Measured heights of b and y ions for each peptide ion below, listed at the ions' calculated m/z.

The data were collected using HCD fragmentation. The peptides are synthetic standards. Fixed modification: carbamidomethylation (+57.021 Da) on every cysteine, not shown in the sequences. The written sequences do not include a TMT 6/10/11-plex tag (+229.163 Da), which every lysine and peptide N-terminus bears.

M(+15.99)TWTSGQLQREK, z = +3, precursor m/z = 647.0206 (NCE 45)
331.213(6) <y(3)^2>;
376.276(80) <y(1)>;
377.206(13) <b(1)>;
395.243(6) <y(4)^2>;
451.785(7) <y(5)^2>;
478.253(10) <b(2)>;
505.318(71) <y(2)>;
515.814(3) <y(6)^2>;
544.325(27) <y(7)^2>;
587.841(50) <y(8)^2>;
638.365(22) <y(9)^2>;
661.419(9) <y(3)>;
664.333(6) <b(3)>;
731.404(100) <y(10)^2>;
765.380(7) <b(4)>;
781.928(21) <y(11)^2>;
902.562(10) <y(5)>;
909.434(3) <b(6)>;
1037.492(3) <b(7)>;
1087.642(21) <y(7)>;
1174.674(35) <y(8)>;
1275.722(34) <y(9)>;
1563.779(24) <b(11)>

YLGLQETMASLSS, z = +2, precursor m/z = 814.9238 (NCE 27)
193.082(22) <y(2)>;
306.166(17) <y(3)>;
506.318(12) <b(2)>;
676.423(41) <b(4)>;
804.482(49) <b(5)>;
933.524(66) <b(6)>;
1034.572(100) <b(7)>;
1165.612(37) <b(8)>;
1236.650(61) <b(9)>;
1323.682(46) <b(10)>

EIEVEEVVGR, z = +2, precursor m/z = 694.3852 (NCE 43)
175.119(82) <y(1)>;
232.140(28) <y(2)>;
359.213(100) <b(1)>;
430.277(51) <y(4)>;
472.297(33) <b(2)>;
515.282(6) <y(9)^2>;
559.320(34) <y(5)>;
601.339(88) <b(3)>;
688.362(9) <y(6)>;
700.408(54) <b(4)>;
787.431(30) <y(7)>;
829.450(64) <b(5)>;
916.473(17) <y(8)>;
958.493(76) <b(6)>;
1029.557(30) <y(9)>;
1057.562(9) <b(7)>

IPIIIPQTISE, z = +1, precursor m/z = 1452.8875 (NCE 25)
343.254(15) <b(1)>;
553.391(8) <b(3)>;
666.475(25) <b(4)>;
674.336(22) <y(6)>;
779.559(100) <b(5)>;
787.420(4) <y(7)>;
1004.671(3) <b(7)>;
1105.718(4) <b(8)>;
1110.641(11) <y(10)>;
1218.802(6) <b(9)>;
1305.834(2) <b(10)>

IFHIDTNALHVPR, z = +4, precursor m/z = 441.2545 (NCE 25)
175.119(9) <y(1)>;
254.653(54) <y(4)^2>;
272.172(49) <y(2)>;
311.195(5) <y(5)^2>;
314.194(47) <b(3)^2>;
343.254(9) <b(1)>;
346.714(3) <y(6)^2>;
370.736(7) <b(4)^2>;
371.240(51) <y(3)>;
379.212(3) <y(10)^3>;
403.735(5) <y(7)^2>;
424.898(6) <y(11)^3>;
428.250(18) <b(5)^2>;
454.259(19) <y(8)^2>;
464.593(20) <b(10)^3>;
473.921(1) <y(12)^3>;
478.774(11) <b(6)^2>;
490.323(45) <b(2)>;
497.615(3) <b(11)^3>;
508.299(71) <y(4)>;
511.773(51) <y(9)^2>;
535.795(56) <b(7)^2>;
568.315(27) <y(10)^2>;
571.314(100) <b(8)^2>;
621.383(8) <y(5)>;
627.382(25) <b(3)>;
627.856(13) <b(9)^2>;
636.844(1) <y(11)^2>;
692.420(3) <y(6)>;
696.385(2) <b(10)^2>;
740.466(2) <b(4)>;
806.463(2) <y(7)>;
907.511(1) <y(8)>;
1022.538(1) <y(9)>

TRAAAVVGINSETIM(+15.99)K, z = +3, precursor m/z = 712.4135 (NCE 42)
244.163(4) <b(2)^2>;
315.200(4) <b(4)^2>;
318.701(2) <y(3)^2>;
331.218(6) <b(1)>;
350.719(28) <b(5)^2>;
376.276(83) <y(1)>;
400.253(35) <b(6)^2>;
449.787(34) <b(7)^2>;
478.298(100) <b(8)^2>;
487.319(8) <b(2)>;
523.311(33) <y(2)>;
534.840(28) <b(9)^2>;
591.861(45) <b(10)^2>;
629.393(7) <b(4)>;
635.377(14) <b(11)^2>;
636.395(12) <y(3)>;
699.899(7) <b(12)^2>;
700.430(27) <b(5)>;
737.443(7) <y(4)>;
799.499(29) <b(6)>;
898.567(13) <b(7)>;
955.589(57) <b(8)>;
1068.673(6) <b(9)>;
1182.716(6) <b(10)>

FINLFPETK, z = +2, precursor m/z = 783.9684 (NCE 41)
352.213(1) <y(4)^2>;
376.276(30) <y(1)>;
377.239(100) <b(1)>;
477.323(40) <y(2)>;
490.323(40) <b(2)>;
604.366(91) <b(3)>;
606.366(8) <y(3)>;
703.419(78) <y(4)>;
717.450(37) <b(4)>;
850.487(16) <y(5)>;
864.518(15) <b(5)>;
963.571(3) <y(6)>;
1077.614(3) <y(7)>;
1090.613(1) <b(7)>;
1190.698(2) <y(8)>

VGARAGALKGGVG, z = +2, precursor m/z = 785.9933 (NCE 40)
329.239(100) <b(1)>;
386.260(51) <b(2)>;
457.297(53) <b(3)>;
557.848(6) <y(10)^2>;
613.398(50) <b(4)>;
621.878(15) <y(12)^2>;
641.922(41) <b(9)^2>;
646.409(70) <y(5)>;
670.432(42) <b(10)^2>;
684.435(17) <b(5)>;
698.943(66) <b(11)^2>;
741.457(11) <b(6)>;
748.477(12) <b(12)^2>;
759.493(28) <y(6)>;
812.494(14) <b(7)>;
830.530(17) <y(7)>;
887.551(31) <y(8)>;
925.578(33) <b(8)>;
958.588(42) <y(9)>;
1185.727(7) <y(11)>;
1242.748(27) <y(12)>

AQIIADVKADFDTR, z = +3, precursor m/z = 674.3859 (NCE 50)
175.119(29) <y(1)>;
276.167(100) <y(2)>;
301.207(28) <b(1)>;
429.266(38) <b(2)>;
538.262(5) <y(4)>;
542.350(11) <b(3)>;
655.434(3) <b(4)>;
841.498(5) <b(6)>

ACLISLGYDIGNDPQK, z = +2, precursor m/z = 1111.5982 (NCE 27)
301.207(4) <b(1)>;
376.276(9) <y(1)>;
461.238(4) <b(2)>;
574.322(9) <b(3)>;
601.387(100) <y(3)>;
687.406(17) <b(4)>;
716.414(3) <y(4)>;
774.438(8) <b(5)>;
830.457(1) <y(5)>;
887.522(14) <b(6)>;
944.544(4) <b(7)>;
1000.562(9) <y(7)>;
1107.607(3) <b(8)>;
1115.589(3) <y(8)>;
1222.634(8) <b(9)>;
1278.653(2) <y(9)>;
1335.674(8) <y(10)>;
1535.790(2) <y(12)>;
1621.809(9) <b(13)>

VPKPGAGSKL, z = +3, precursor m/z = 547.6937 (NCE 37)
132.102(1) <y(1)>;
329.239(60) <b(1)>;
392.278(17) <b(3)^2>;
429.766(5) <y(7)^2>;
469.315(3) <b(5)^2>;
489.360(2) <y(2)>;
504.834(4) <b(6)^2>;
533.345(2) <b(7)^2>;
576.392(2) <y(3)>;
576.861(1) <b(8)^2>;
608.395(5) <y(8)^2>;
633.413(7) <y(4)>;
656.921(100) <y(9)^2>;
704.450(3) <y(5)>;
761.472(4) <y(6)>;
783.549(1) <b(3)>;
858.525(27) <y(7)>

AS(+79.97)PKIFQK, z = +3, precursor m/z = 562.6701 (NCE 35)
301.207(6) <b(1)>;
376.276(7) <y(1)>;
461.762(6) <b(4)^2>;
468.206(11) <b(2)>;
504.334(6) <y(2)>;
518.304(6) <b(5)^2>;
561.376(2) <y(5)^2>;
591.838(1) <b(6)^2>;
609.902(100) <y(6)^2>;
651.403(8) <y(3)>;
655.867(1) <b(7)^2>;
764.487(5) <y(4)>

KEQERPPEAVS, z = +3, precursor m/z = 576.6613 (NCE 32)
106.050(18) <y(1)>;
205.118(18) <y(2)>;
294.218(12) <b(1)^2>;
358.739(35) <b(2)^2>;
422.768(9) <b(3)^2>;
487.290(15) <b(4)^2>;
565.340(35) <b(5)^2>;
599.304(26) <y(6)>;
726.914(38) <b(8)^2>;
755.405(9) <y(7)>;
762.433(100) <b(9)^2>;
811.967(32) <b(10)^2>;
884.447(6) <y(8)>;
1012.506(9) <y(9)>;
1141.548(3) <y(10)>

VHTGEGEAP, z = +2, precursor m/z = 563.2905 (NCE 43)
116.071(100) <y(1)>;
187.108(31) <y(2)>;
312.687(28) <b(4)^2>;
329.239(54) <b(1)>;
377.208(40) <b(5)^2>;
405.719(80) <b(6)^2>;
466.298(69) <b(2)>;
470.240(19) <b(7)^2>;
505.759(2) <b(8)^2>;
567.345(16) <b(3)>;
624.367(12) <b(4)>;
753.409(14) <b(5)>;
810.431(15) <b(6)>;
939.473(12) <b(7)>